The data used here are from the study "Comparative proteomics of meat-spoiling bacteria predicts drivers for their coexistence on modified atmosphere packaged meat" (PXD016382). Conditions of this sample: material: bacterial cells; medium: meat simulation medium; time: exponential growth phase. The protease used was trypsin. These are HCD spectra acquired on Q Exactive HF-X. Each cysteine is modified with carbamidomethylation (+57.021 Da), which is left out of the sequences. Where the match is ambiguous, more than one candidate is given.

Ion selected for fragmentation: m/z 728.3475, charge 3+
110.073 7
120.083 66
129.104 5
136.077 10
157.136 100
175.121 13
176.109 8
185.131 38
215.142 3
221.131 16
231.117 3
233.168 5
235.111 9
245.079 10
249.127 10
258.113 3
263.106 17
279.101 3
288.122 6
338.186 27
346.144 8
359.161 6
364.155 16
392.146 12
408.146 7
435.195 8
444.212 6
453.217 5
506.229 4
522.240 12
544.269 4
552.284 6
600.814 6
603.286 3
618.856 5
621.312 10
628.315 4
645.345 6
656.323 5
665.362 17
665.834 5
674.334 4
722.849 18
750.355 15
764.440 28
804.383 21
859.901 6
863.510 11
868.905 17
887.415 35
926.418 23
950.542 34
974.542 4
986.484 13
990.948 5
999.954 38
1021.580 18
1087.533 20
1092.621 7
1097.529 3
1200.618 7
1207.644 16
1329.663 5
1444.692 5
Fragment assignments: 110.073 immonium H, 120.083 immonium F, 136.077 immonium Y, 157.136 a2, 175.121 y1, 185.131 b2, 215.142 internal LT, 235.111 internal FD-28, 245.079 internal DE, 263.106 internal FD, 279.101 internal YD, 408.146 internal DEY, 444.212 y7^2, 522.240 y4, 544.269 y9^2, 600.814 y10^2, 621.312 y5, 722.849 y12^2, 750.355 y6, 804.383 y13^2, 859.901 y14-18^2, 868.905 y14^2, 887.415 y7, 926.418 y15^2, 986.484 y8, 990.948 y16-18^2, 999.954 y16^2, 1087.533 y9, 1200.618 y10, 1329.663 y11, 1444.692 y12
Best match: AIFDEYDELTVHEVSMER - 99%
Elemental formula: C95H143N23O34S | Calculated mass: 2181.9888 Da | Share of listed intensity explained: 63% | Bond coverage: 14 of 17 | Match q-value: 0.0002 | Species: Carnobacterium maltaromaticum
Apparently also in the isolation window: FTDAASVVIVDYR [z=2] - 249.127 b2, 338.186 y2, 364.155 b3, 435.195 b4, 453.217 y3, 506.229 b5, 552.284 y4, 764.440 y6, 863.510 y7, 950.542 y8, 1021.580 y9, 1092.621 y10, 1207.644 y11